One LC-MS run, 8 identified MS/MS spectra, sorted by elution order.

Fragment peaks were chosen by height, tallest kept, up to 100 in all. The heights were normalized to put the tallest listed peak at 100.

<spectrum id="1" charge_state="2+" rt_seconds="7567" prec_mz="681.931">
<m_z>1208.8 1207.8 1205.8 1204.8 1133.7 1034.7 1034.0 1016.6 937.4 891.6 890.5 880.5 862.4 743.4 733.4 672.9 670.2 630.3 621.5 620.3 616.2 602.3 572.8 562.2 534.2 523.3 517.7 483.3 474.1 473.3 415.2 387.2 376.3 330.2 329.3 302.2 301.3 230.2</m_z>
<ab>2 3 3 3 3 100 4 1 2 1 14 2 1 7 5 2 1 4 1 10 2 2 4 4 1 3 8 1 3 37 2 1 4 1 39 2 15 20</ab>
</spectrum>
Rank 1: (tmt)-VPGFLFPK(tmt)
Est. probability: 99%
Species: Paratrimastix pyriformis
Residues whose order the peaks leave open: none
Peak identities:
1034.7 → y7
329.3 → b1
473.3 → y2
301.3 → a1
890.5 → b6
620.3 → y3
517.7 → y7^2
743.4 → b5
733.4 → y4
630.3 → b4
376.3 → y1
474.1 → y2 iso1
672.9 → prec-H2O^2
937.4 → y6
880.5 → y5
621.5 → y3 iso1
891.6 → b6 iso1

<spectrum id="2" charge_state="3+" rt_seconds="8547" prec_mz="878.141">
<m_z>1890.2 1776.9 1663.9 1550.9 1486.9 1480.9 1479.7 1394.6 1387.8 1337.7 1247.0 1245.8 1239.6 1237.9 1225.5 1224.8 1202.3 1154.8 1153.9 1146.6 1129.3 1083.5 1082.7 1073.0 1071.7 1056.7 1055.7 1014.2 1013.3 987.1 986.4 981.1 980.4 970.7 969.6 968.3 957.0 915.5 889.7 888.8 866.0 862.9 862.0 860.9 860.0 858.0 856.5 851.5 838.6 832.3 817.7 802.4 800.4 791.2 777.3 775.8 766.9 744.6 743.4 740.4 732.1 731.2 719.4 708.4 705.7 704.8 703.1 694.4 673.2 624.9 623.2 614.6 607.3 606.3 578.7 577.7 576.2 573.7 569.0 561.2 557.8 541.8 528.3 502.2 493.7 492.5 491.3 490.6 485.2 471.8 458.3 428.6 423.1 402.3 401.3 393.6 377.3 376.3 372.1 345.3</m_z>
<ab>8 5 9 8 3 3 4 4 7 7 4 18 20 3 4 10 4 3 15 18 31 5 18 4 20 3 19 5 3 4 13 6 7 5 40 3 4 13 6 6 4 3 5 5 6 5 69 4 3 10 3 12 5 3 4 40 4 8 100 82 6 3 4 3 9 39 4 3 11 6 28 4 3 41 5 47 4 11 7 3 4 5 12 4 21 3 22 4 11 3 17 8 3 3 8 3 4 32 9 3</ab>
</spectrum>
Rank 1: (ac)-ASK(tmt)DELAC(cam)VYAALILHDDK(tmt)
Est. probability: 99%
Species: Paratrimastix pyriformis
Residues whose order the peaks leave open: A1-E5
Peak identities:
743.4 → y4
740.4 → b11^2
856.5 → y5
577.7 → y8^2
606.3 → y3
775.8 → b12^2
969.6 → y6
704.8 → b10^2
376.3 → y1
1129.3 → b18^2
623.2 → b9^2
491.3 → y2
493.7 → b7^2
1071.7 → b17^2
1146.6 → b8
1082.7 → y7
1245.8 → b9
458.3 → b6^2
1153.9 → y8
986.4 → b7
915.5 → b6
802.4 → b5
573.7 → y13^3 or b8^2
832.3 → b13^2
1224.8 → y9
372.1 → y4^2
1663.9 → b13
1550.9 → b12
1890.2 → b15
1387.8 → y10
1776.9 → b14
970.7 → y6 iso1
1014.2 → b16^2
1083.5 → y7 iso1
377.3 → y1 iso1
1479.7 → b11
492.5 → y2 iso1
607.3 → y3 iso1
694.4 → y10^2
1154.8 → y8 iso1
838.6 → y5-H2O
1486.9 → y11

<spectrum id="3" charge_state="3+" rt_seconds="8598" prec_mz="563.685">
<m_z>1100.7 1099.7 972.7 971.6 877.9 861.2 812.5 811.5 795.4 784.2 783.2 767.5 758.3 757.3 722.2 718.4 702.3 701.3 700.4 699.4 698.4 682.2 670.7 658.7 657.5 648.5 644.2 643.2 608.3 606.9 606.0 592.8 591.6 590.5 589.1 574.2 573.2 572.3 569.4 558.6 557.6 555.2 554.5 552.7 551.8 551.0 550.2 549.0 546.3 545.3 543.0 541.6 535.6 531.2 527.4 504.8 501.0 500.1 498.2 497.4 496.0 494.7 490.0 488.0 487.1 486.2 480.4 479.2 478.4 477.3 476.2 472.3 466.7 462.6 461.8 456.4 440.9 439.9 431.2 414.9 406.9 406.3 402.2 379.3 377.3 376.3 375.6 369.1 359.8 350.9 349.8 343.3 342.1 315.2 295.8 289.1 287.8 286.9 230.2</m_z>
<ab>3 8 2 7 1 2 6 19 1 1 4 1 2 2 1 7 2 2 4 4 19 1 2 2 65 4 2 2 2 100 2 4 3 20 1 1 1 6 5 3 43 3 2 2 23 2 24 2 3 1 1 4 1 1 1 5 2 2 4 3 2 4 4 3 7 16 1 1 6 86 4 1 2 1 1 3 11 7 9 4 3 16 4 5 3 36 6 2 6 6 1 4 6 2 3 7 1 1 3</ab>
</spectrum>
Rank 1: (tmt)-LLLELC(cam)QLTK(tmt)
Est. probability: 99%
Species: Paratrimastix pyriformis
Residues whose order the peaks leave open: L1-L2
Peak identities:
606.9 → b8^2
477.3 → y2
657.5 → b9^2
557.6 → prec-H2O^3
376.3 → y1
550.2 → b7^2
551.8 → y7-H2O^2
590.5 → y3
698.4 → b4
811.5 → b5
486.2 → b6^2
406.3 → b5^2
431.2 → y5-NH3^2 or y5-H2O^2
1099.7 → b7
971.6 → b6
439.9 → y5^2
478.4 → y2 iso1
359.8 → y4^2
812.5 → b5 iso1
569.4 → b3
699.4 → b4 iso1
377.3 → y1 iso1
456.4 → b2
591.6 → y3 iso1
1100.7 → b7 iso1
972.7 → b6 iso1

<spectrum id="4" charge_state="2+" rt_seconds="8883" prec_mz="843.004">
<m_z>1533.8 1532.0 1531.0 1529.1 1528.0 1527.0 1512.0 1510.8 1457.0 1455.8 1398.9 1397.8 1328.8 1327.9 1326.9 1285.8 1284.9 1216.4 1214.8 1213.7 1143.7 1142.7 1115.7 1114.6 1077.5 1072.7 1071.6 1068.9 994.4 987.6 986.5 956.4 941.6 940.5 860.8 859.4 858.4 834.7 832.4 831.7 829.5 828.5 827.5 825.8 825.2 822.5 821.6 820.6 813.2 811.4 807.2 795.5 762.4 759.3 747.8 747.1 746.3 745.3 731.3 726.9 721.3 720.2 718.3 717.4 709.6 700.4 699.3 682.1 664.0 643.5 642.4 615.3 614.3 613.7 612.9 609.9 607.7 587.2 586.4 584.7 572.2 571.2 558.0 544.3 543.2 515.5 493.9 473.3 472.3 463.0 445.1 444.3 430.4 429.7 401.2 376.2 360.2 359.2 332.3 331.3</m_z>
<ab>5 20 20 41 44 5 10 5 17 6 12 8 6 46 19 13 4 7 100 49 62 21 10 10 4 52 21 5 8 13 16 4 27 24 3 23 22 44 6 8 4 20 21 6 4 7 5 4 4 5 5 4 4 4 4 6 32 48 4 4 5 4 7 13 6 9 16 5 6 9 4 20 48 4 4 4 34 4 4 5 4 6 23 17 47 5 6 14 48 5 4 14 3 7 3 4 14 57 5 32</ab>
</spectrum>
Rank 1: (tmt)-EIAAMLQQVAILR
Est. probability: 99%
Species: Paratrimastix pyriformis
Residues whose order the peaks leave open: V9-A10
Peak identities:
359.2 → b1
1213.7 → y11
472.3 → y4 or b2
614.3 → b4
745.3 → b5
543.2 → b3
607.7 → y11^2
331.3 → a1
940.5 → y8
858.4 → b6
827.5 → y7
1142.7 → y10
1071.6 → y9
615.3 → b4 iso1
1326.9 → y12
544.3 → b3 iso1
986.5 → b7
699.3 → y6
444.3 → a2
360.2 → b1 iso1
987.6 → b7 iso1
717.4 → a5
1114.6 → b8
700.4 → y6 iso1
1397.8 → b11
664.0 → y12^2
571.2 → y5
1510.8 → b12
586.4 → a4
401.2 → y3

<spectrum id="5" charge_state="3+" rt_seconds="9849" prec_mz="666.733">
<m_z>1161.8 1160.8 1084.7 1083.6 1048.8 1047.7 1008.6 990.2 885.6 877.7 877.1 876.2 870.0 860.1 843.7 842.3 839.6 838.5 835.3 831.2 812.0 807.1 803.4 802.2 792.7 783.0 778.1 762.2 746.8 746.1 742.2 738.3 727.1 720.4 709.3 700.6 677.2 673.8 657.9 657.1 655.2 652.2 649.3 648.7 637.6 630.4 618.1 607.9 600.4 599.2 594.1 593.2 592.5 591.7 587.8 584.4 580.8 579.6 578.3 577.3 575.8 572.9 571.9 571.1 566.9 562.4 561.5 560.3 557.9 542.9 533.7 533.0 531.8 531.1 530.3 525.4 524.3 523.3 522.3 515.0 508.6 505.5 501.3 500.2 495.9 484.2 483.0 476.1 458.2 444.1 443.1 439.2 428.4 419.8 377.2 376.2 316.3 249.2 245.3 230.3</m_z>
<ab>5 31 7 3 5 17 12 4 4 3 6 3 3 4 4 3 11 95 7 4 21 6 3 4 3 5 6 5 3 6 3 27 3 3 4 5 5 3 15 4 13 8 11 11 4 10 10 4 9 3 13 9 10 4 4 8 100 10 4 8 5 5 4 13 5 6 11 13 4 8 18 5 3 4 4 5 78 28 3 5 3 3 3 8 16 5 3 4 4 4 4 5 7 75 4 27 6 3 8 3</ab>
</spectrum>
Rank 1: (tmt)-SFIGSGVLGLPFAFK(tmt)
Est. probability: 99%
Species: Paratrimastix pyriformis
Residues whose order the peaks leave open: S1-L8, P11-A13
Peak identities:
580.8 → b10^2
838.5 → y5
524.3 → b9^2
419.8 → y5^2
1160.8 → b10
523.3 → y2
738.3 → b13^2
376.2 → y1
812.0 → b14^2
1047.7 → b9
495.9 → b8^2
1008.6 → y7
839.6 → y5 iso1
1048.8 → b9 iso1
1161.8 → b10 iso1
377.2 → y1 iso1

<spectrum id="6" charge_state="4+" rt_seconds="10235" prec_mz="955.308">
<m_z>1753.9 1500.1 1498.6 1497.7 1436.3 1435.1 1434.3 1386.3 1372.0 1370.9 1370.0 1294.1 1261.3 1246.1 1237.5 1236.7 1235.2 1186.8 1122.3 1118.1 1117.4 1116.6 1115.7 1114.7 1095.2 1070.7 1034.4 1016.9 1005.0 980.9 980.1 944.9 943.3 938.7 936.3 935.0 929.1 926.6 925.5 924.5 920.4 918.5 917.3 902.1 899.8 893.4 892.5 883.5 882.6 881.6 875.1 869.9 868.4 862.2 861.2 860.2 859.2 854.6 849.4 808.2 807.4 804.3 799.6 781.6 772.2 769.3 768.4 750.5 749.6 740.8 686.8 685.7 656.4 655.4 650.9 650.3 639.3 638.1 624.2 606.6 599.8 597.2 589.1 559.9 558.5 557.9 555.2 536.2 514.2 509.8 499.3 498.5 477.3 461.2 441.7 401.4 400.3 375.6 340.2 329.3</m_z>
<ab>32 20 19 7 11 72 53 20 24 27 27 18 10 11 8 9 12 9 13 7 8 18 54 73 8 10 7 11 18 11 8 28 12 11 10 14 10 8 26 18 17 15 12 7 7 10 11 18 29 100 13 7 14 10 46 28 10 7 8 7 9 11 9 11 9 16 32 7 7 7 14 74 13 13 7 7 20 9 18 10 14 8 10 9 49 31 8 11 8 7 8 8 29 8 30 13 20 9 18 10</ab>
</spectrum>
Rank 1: (tmt)-VAPGTILAPPSPPITGIPIEVAQPSAPPPPEVPLLR
Est. probability: 90%
Species: Paratrimastix pyriformis
Residues whose order the peaks leave open: P3-T5, A8-A22, P24-A26, P30-V32, P33-R36
Peak identities:
881.6 → b7
685.7 → y13^2
1114.7 → y10
1115.7 → y10 iso1
768.4 → b6
557.9 → y10^2
882.6 → b7 iso1
400.3 → b2
1498.6 → b29^2
769.3 → b6 iso1
655.4 → b5
329.3 → b1
498.5 → y4
1497.7 → y14
509.8 → y9^2
749.6 → y14^2

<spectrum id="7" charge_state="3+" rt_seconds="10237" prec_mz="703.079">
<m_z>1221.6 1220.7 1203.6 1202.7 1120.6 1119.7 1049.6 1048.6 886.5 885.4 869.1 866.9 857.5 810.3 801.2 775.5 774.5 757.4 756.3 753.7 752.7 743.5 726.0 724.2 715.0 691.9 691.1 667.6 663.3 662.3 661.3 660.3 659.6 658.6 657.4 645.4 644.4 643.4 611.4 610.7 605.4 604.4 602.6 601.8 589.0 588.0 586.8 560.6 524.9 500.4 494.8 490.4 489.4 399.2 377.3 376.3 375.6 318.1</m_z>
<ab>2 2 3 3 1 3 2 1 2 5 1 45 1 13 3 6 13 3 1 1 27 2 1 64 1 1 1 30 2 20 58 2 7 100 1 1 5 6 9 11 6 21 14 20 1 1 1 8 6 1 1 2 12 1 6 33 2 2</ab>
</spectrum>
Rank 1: (tmt)-VEWLQYATLLGDLK(tmt)
Est. probability: 99%
Species: Paratrimastix pyriformis
Residues whose order the peaks leave open: V1-L4, Y6-A7
Peak identities:
658.6 → b9-H2O^2
724.2 → b10^2
661.3 → y4
866.9 → b13^2
376.3 → y1
667.6 → b9^2
752.7 → b11^2
604.4 → y3
662.3 → y4 iso1
601.8 → b8-H2O^2
810.3 → b12^2
774.5 → y5
489.4 → y2
610.7 → b8^2
560.6 → b7^2
377.3 → y1 iso1
775.5 → y5 iso1
643.4 → y4-H2O
605.4 → y3 iso1
885.4 → b5
757.4 → b4
1203.6 → b8-NH3
1202.7 → b8-H2O
1119.7 → b7
886.5 → b5 iso1
490.4 → y2 iso1
1220.7 → b8
1221.6 → b8 iso1
1120.6 → b7 iso1

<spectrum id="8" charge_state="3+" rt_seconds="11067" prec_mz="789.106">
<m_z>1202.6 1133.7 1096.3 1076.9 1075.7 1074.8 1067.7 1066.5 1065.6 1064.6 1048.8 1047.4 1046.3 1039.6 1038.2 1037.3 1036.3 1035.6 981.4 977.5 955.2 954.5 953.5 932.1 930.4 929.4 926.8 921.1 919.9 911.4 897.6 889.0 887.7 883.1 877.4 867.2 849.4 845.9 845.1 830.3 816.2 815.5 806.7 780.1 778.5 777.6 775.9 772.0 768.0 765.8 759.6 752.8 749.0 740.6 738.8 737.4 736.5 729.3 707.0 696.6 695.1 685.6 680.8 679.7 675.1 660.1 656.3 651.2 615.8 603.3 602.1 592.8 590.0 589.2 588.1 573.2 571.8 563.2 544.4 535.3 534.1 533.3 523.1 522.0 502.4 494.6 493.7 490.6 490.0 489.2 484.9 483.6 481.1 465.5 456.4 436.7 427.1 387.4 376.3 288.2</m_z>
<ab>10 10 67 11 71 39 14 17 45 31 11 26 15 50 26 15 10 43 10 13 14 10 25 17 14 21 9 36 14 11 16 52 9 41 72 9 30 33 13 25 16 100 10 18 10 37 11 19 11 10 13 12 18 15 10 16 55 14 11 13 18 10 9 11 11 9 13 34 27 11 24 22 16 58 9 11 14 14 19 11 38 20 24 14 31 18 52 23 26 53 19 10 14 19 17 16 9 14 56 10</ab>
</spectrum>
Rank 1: (tmt)-IIAAMTVGTDVSQLFSDVIR
Est. probability: 99%
Species: Paratrimastix pyriformis
Residues whose order the peaks leave open: I1-I2, A4-M5, T6-V7, G8-D10
Peak identities:
815.5 → b14^2
1096.3 → b19^2
589.2 → y5
736.5 → y6
489.2 → y8^2
889.0 → b15^2
1039.6 → b18^2
651.2 → b11^2
502.4 → y4
1064.6 → y9
849.4 → y7
602.1 → b10^2
929.4 → b7
695.1 → b12^2
456.4 → b2
737.4 → y6 iso1
919.9 → y17^2
930.4 → b7 iso1
387.4 → y3
729.3 → b5
977.5 → y8
288.2 → y2
1202.6 → b10

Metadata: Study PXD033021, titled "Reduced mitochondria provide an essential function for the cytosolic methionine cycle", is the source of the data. The material is from Paratrimastix pyriformis. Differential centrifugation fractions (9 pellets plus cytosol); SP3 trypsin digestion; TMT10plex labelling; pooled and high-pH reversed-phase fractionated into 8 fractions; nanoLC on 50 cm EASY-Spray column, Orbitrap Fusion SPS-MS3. The sample: material: cells; tmt channels: differential centrifugation subcellular fractions (LOPIT). Cleavage enzyme: trypsin. Fragmentation: CID; instrument: Orbitrap Fusion. Fragment tolerance: 0.5 m/z.